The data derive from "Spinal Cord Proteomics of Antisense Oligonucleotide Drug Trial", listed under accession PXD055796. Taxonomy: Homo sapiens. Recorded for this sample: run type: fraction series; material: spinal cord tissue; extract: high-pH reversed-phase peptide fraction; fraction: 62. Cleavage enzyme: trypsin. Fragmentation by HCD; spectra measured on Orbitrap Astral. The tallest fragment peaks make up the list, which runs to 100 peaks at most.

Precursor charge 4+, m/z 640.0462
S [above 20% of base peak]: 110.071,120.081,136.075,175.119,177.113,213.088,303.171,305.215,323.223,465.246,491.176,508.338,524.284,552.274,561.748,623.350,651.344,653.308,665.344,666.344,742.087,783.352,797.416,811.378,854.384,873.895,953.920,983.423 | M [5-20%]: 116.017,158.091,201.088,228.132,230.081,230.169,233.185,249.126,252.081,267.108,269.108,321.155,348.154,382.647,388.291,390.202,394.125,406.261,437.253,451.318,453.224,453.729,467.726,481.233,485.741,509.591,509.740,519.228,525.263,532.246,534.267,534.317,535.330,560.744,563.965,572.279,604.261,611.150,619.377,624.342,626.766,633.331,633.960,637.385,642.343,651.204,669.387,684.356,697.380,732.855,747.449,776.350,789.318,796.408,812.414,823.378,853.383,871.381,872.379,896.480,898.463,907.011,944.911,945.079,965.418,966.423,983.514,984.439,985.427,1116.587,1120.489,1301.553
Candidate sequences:
* [+304.2071]-C[+57.0215]SVC[+57.0215]PDYDLC[+57.0215]SVC[+57.0215]EGK[+304.2071] [0.99]
Formula: C93[13C]14H171N23[15N]4O36S4
Monoisotopic mass: 2556.1614 Da
Precursor mass error: -2.2 ppm
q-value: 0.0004
Protein match: Sequestosome-1 (SQSTM1, Q13501)
Protein positions: 142-157
Species: Homo sapiens
Residues whose order the peaks leave open: P5-D8
Matched peaks:
imm(Y): 136.075
intact tag: 305.215
y4-H2O++: 390.202
internal DYD: 394.125
a1: 437.253
y1: 451.318
b1: 465.246
internal PDYD: 491.176
y2: 508.338
a2: 524.284
b2-H2O: 534.267
b2: 552.274
y7++: 572.279
internal PDYDL: 604.261
y3-H2O: 619.377
a3: 623.350
b3-H2O: 633.331
y3: 637.385
b3: 651.344
y4: 797.416
b4: 811.378
y12++: 873.895
y5: 896.480
y13-H2O++: 944.911
y13++: 953.920
y6: 983.514
b8: 1301.553